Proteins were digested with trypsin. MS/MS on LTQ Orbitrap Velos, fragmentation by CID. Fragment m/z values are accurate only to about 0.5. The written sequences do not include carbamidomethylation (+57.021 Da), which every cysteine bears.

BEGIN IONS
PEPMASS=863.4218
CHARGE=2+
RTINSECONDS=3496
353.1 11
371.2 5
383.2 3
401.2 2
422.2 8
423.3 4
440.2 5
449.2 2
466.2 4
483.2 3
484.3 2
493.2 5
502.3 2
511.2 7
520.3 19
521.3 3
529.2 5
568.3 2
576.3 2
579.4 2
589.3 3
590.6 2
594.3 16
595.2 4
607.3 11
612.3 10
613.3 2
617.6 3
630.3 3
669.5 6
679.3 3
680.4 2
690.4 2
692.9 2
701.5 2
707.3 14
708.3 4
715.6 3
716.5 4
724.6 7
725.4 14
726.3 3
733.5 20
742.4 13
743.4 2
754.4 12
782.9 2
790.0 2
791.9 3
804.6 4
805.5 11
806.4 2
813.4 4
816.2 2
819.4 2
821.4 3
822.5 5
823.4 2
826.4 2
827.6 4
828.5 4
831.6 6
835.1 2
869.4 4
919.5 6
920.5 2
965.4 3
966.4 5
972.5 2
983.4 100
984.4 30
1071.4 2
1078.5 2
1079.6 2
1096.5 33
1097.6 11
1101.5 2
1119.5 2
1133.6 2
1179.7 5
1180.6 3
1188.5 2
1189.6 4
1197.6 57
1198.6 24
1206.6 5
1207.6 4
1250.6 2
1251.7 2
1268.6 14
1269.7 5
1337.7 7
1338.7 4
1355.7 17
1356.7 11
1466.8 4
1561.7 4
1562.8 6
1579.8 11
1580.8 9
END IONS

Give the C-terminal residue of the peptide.
K (lysine).

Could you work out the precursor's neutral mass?
In daltons, 1724.829, from (m/z − 1.00728) × 2.

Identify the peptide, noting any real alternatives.
ELQSATINDM(ox)SPYIK
Estimated confidence: 99%

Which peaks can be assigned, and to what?
353.1: b(3)-18, 371.2: b(3), 423.3: y(3), 440.2: b(4)-18, 502.3: y(4)-18, 511.2: b(5)-18, 520.3: y(4), 521.3: y(4) isotope, 529.2: b(5), 589.3: y(5)-18, 607.3: y(5), 612.3: b(6)-18, 630.3: b(6), 725.4: b(7)-18, 733.5: y(13)-18^2, 742.4: y(13)^2, 754.4: y(6), 869.4: y(7), 965.4: y(8)-18, 966.4: y(8)-17, 972.5: b(9), 983.4: y(8), 984.4: y(8) isotope, 1078.5: y(9)-18, 1096.5: y(9), 1097.6: y(9) isotope, 1101.5: b(10)-18, 1119.5: b(10), 1188.5: b(11)-18, 1189.6: b(11)-17, 1197.6: y(10), 1198.6: y(10) isotope, 1206.6: b(11), 1207.6: b(11) isotope, 1250.6: y(11)-18, 1251.7: y(11)-17, 1268.6: y(11), 1269.7: y(11) isotope, 1337.7: y(12)-18, 1355.7: y(12), 1356.7: y(12) isotope, 1561.7: b(14)-18, 1579.8: b(14) or y(14)-17

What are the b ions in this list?
b3, b5, b6, b9, b10 and b11.

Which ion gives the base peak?
m/z 983.4 = y(8); the last 8 residues (NDMSPYIK), charge 1+.

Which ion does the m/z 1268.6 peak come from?
The peak at m/z 1268.6 comes from y(11), that is, the last 11 residues (ATINDMSPYIK), charge 1+.

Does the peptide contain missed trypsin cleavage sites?
No site was missed.